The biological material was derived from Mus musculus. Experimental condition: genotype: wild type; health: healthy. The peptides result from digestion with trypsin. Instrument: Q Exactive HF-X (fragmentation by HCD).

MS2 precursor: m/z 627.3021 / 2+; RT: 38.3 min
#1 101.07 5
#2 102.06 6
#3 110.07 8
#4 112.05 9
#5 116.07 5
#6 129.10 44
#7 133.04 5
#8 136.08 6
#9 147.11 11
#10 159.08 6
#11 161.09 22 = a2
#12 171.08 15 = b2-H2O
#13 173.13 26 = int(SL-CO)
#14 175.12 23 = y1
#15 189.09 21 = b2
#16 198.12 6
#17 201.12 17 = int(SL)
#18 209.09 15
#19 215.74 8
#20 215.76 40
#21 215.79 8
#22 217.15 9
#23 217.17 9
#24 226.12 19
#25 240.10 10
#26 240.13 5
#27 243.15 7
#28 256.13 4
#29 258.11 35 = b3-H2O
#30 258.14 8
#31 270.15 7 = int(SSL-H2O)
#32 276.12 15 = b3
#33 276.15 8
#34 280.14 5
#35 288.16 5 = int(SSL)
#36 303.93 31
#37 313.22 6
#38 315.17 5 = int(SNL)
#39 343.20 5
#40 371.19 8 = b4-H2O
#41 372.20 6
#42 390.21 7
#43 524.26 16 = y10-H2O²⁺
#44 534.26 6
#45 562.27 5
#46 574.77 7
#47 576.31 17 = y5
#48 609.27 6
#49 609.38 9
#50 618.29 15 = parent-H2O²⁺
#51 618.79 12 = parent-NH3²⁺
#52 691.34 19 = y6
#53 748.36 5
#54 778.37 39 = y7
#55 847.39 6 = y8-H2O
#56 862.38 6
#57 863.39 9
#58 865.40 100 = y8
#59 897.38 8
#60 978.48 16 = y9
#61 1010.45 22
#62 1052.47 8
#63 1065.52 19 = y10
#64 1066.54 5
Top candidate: TSSLSSDSSNLR
Conf.: 99%
Other possibilities: none close
Modifications: none | Formula: C48H84N16O23 | Precursor error: +0.1 ppm | Matched intensity: 52% | Bonds covered: 7 of 11 | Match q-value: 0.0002 | Taxon: Mus musculus | Observed mass: 1252.590 Da | Order not fixed by the main ion series: T1-S2, S8-L11